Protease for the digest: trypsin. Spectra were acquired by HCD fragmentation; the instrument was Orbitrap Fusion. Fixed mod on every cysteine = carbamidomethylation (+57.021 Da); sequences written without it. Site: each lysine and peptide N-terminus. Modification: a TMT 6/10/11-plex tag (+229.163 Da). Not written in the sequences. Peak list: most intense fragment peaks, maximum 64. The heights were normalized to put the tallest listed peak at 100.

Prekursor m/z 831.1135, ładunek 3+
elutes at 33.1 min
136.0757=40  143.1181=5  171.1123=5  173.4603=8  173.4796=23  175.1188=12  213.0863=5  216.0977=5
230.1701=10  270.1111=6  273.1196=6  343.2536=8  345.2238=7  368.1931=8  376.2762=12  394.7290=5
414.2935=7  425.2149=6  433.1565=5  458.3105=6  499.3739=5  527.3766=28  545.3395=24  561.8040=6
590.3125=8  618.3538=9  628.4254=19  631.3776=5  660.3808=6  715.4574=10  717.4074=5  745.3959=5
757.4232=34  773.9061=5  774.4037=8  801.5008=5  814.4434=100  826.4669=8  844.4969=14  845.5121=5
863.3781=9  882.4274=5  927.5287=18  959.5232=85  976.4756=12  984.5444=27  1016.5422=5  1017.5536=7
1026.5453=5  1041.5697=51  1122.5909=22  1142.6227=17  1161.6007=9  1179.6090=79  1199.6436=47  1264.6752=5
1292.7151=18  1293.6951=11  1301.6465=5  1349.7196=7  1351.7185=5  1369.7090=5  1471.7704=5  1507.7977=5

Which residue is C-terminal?
R = arginine.

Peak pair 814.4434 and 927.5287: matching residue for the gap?
The peaks are 113.0853 apart, matching leucine or isoleucine (L/I) with residue mass 113.0841.

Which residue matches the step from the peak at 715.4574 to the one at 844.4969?
The gap amounts to 129.0395; the matching residue is glutamate (E) at residue mass 129.0426.

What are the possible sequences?
LAITSEDYGLGTGGLGPDSLGIR (confidence 99%)

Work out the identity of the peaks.
Imm-Y 136.0757; GL-CO internal 143.1181; GL internal 171.1123; y1 175.1188; PD internal 213.0863; GTG internal 216.0977; tag ion 230.1701; GPD internal 270.1111; GTGG internal 273.1196; b1 343.2536; y3 345.2238; b2 414.2935; TSED internal 433.1565; y4 458.3105; a3 499.3739; b3 527.3766; y5 545.3395; b4 628.4254; b5 715.4574; y7 757.4232; y8 814.4434; b6 844.4969; y9 927.5287; b7 959.5232; y10 984.5444; y11 1041.5697; b8 1122.5909; y12 1142.6227; b9-H2O 1161.6007; b9 1179.6090; y13 1199.6436; b10 1292.7151; b11 1349.7196; y15-H2O 1351.7185; b13 1507.7977

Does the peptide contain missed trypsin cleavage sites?
Count: 0.

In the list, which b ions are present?
b1, b2, b3, b4, b5, b6, b7, b8, b9, b10, b11 and b13.

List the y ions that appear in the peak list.
y1, y3, y4, y5, y7, y8, y9, y10, y11, y12 and y13.

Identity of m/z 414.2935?
m/z 414.2935 is b2: the first 2 residues (LA), charge 1+.